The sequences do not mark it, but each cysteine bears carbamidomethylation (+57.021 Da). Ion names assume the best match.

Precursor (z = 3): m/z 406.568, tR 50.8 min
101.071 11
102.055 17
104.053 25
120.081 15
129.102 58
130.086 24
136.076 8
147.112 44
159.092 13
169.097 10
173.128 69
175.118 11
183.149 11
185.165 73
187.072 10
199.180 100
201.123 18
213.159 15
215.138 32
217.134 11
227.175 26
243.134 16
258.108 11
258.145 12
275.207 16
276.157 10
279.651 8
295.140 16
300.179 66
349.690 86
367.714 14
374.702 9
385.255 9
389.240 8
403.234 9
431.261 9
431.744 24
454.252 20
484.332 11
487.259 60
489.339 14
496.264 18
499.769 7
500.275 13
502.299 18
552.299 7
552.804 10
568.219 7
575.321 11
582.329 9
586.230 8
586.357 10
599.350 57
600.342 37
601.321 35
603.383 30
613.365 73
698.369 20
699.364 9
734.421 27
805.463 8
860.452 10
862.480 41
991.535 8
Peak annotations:
m/z 147.112: y1 +K
m/z 275.207: y2 +K
m/z 489.339: y4 +TL
m/z 603.383: y5 +N
m/z 734.421: y6 +M
m/z 367.714: y6^2+
m/z 805.463: y7 +A
m/z 403.234: y7^2+
m/z 862.480: y8 +G
m/z 431.744: y8^2+
m/z 496.264: y9^2+ +E
m/z 552.804: y10^2+ +L
m/z 227.175: b2 +LL
m/z 129.102: y1-H2O
m/z 130.086: y1-NH3
m/z 586.357: y5-NH3
m/z 487.259: y9-H2O^2+
m/z 199.180: a2
m/z 258.108: EGA internal
m/z 102.055: immonium E
m/z 104.053: immonium M
Suggested sequence: LLEGAMNTLKK [99%]
Modified residues: none; Chemical formula: C53H96N14O16S; Species: Bacteroides intestinalis; Neutral mass: 1216.682 Da

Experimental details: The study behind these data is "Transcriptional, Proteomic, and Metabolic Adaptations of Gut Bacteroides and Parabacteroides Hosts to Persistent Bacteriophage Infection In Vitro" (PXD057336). Digestion: trypsin. The instrument in this experiment was Orbitrap Exploris 480; ions were fragmented by HCD.